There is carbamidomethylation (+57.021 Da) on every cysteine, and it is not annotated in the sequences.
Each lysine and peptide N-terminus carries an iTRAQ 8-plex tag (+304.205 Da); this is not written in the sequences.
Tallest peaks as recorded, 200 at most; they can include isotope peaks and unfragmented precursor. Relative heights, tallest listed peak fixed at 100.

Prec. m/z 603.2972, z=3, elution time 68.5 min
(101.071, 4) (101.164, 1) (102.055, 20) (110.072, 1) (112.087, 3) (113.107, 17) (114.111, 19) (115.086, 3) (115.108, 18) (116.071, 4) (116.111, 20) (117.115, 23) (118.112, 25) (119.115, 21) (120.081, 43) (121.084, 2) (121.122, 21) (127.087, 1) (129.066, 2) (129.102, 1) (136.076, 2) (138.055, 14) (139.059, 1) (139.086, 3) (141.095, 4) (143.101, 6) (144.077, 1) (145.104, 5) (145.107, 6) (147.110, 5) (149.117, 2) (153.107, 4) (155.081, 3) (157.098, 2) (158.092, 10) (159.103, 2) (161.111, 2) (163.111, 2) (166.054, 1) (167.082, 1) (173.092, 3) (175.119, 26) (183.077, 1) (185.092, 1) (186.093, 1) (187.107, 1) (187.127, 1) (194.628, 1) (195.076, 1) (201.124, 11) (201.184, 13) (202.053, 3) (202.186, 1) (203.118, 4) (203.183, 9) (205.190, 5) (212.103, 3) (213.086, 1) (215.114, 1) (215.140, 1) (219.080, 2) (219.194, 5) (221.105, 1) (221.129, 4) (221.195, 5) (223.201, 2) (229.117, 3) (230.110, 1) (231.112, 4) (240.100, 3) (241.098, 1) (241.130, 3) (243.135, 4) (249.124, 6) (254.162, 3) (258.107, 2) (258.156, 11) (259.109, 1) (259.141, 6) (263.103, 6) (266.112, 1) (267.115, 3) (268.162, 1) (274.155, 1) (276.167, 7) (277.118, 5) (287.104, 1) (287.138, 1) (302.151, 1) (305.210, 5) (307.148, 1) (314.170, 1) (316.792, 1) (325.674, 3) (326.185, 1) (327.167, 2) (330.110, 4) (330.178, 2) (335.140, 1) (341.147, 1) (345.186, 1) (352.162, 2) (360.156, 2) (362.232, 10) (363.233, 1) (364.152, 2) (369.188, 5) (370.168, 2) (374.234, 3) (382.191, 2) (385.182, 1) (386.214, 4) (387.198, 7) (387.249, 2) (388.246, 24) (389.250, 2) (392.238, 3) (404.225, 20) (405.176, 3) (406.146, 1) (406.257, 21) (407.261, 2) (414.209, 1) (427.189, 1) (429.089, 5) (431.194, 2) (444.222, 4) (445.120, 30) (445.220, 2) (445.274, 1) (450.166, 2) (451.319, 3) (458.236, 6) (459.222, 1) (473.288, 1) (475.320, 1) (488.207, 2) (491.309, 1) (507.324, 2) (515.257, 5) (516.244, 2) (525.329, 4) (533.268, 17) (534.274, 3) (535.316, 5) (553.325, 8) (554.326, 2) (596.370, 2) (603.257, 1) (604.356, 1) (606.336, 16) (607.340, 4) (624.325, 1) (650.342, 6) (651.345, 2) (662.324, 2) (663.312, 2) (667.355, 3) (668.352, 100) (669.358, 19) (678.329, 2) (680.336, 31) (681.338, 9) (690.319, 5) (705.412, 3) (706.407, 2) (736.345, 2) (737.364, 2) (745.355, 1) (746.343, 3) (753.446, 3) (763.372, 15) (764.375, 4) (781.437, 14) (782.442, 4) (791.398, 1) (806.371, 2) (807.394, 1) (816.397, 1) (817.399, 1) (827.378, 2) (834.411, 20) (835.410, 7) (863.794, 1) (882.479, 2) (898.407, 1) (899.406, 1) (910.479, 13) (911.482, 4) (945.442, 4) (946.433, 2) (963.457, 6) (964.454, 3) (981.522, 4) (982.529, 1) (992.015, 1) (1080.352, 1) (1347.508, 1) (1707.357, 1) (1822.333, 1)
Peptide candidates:
1. TFDLEAM[+15.9949]FEQTR: very high
Modifications: oxidation on M7
Theoretical neutral mass: 1806.8765 Da
Error: -3.7 ppm
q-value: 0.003
Measured neutral mass: 1806.870 Da
Order not shown by the fragments: none
Assigned peaks: Imm-Q 101.07, Imm-E 102.06, Imm-R-NH3 112.09, reporter ion 113.11, reporter ion 114.11, reporter ion 115.11, reporter ion 116.11, reporter ion 117.12, reporter ion 118.11, reporter ion 119.12, reporter ion 121.12, y1-NH3 158.09, y1 175.12, internal-DL-CO 201.12, internal-QT-H2O 212.10, internal-LE-CO 215.14, internal-AM[+15.9949] 219.08, internal-DL 229.12, internal-QT 230.11, internal-EQ-H2O 240.10, internal-LE 243.14, internal-FE-CO 249.12, internal-EQ 258.11, y2-H2O 258.16, internal-FE-H2O 259.11, y2-NH3 259.14, internal-FD 263.10, y2 276.17, internal-FE 277.12, intact tag 305.21, internal-LEA 314.17, y3-H2O 386.21, y3-NH3 387.20, y3 404.23, y6-H2O++ 405.18, b1 406.26, b1 isotope 407.26, y4-H2O 515.26, y4-NH3 516.24, a2 525.33, y4 533.27, y4 isotope 534.27, b2-H2O 535.32, b2 553.33, b2 isotope 554.33, b3-H2O 650.34, b3-H2O isotope 651.35, y5-H2O 662.32, y5-NH3 663.31, b3 668.35, b3 isotope 669.36, y5 680.34, y5 isotope 681.34, a4 753.45, y6-CH4SO 763.37, y6-CH4SO isotope 764.38, b4 781.44, b4 isotope 782.44, y6 827.38, y7-CH4SO 834.41, y7-CH4SO isotope 835.41, a5 882.48, y7 898.41, y7 isotope 899.41, b5 910.48, b5 isotope 911.48, y8-CH4SO 963.46, y8-CH4SO isotope 964.45, b6 981.52, b6 isotope 982.53

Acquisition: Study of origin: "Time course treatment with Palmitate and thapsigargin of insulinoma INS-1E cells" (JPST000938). This one is from Rattus rattus. Sample conditions: material: INS-1E insulinoma cells; strain: INS-1E. The sample was digested using trypsin. MS/MS on LTQ Orbitrap Velos, fragmentation by HCD.